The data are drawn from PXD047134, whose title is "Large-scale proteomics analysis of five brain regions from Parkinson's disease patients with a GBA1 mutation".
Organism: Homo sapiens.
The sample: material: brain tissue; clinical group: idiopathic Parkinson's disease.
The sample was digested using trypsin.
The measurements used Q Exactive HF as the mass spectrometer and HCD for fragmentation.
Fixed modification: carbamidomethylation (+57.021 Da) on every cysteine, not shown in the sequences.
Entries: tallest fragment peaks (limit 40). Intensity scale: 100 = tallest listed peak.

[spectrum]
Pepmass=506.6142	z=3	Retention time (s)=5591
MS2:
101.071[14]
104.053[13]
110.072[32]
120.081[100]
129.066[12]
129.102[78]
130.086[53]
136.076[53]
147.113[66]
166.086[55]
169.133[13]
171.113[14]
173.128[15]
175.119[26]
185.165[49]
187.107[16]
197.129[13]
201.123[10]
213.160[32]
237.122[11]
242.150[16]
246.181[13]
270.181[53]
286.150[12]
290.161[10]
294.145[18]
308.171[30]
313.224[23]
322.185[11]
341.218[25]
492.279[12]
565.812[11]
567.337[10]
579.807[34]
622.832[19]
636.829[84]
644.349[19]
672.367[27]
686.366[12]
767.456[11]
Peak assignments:
imm. M: 104.053
imm. F: 120.081
y(1)-H2O: 129.102
y(1)-NH3: 130.086
y(1): 147.113
y(2): 246.181
b(2): 286.150
b(9) 2+: 579.807
b(10) 2+: 636.829
y(11)-H2O 2+: 672.367
b(11) 2+: 686.366
ID: REERPLMVFNVK
Probability correct: 90%
PTMs: none
Chemical formula: C67H112N20O18S
Mass error: +1.5 ppm
Matched intensity: 44%
Bonds covered: 4 of 11
Protein match: Protein FAM171A2 (FAM171A2, A8MVW0)
Location: 815-826
Species: Homo sapiens
Precursor neutral mass: 1516.821 Da